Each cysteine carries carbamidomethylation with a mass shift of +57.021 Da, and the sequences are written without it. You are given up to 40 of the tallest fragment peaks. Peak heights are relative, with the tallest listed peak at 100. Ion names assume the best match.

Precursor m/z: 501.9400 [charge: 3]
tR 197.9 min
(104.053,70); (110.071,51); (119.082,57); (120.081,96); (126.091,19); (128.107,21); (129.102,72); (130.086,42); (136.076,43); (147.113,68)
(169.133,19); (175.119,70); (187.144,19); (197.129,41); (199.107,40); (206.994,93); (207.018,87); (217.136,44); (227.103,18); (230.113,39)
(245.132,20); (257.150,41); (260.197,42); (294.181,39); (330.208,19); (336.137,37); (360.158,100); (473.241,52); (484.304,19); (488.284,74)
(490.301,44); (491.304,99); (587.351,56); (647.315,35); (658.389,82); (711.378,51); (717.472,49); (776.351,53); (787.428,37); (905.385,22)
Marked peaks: y(1) at 147.113 | y(2) at 260.197 | y(4) at 488.284 | y(5) at 587.351 | y(5)²⁺ at 294.181 | y(6) at 658.389 | y(7) at 787.428 | b(2) at 245.132 | b(3) at 360.158 | b(4) at 473.241 | y(1)-H2O at 129.102 | y(1)-NH3 at 130.086 | a(2) at 217.136 | M immonium at 104.053
Proposed peptide: MLDLMLEAVNNIK (good)
Modifications: none; Formula: C65H114N16O20S2; Monoisotopic mass: 1502.7837 Da; Matched intensity: 40%; Cleavages seen: 9 of 12; Protein: Polypeptide N-acetylgalactosaminyltransferase 3 (GALNT3, Q14435); Species: Homo sapiens; Measured neutral mass: 1502.798 Da; Order not shown by the fragments: M1-L2, M5-L6

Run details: The sample originates from Homo sapiens. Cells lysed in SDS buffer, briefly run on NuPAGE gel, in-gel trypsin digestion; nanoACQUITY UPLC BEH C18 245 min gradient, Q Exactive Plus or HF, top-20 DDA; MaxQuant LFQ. Experimental condition: strain: OVISE; material: cultured cells; genotype: ARID1A mutant with tet-inducible wild-type ARID1A; treatment: vehicle (DMSO); time: 96 h; medium: RPMI 1640 with 10% fetal calf serum. Protein cleavage by trypsin. How were the ions fragmented? By HCD.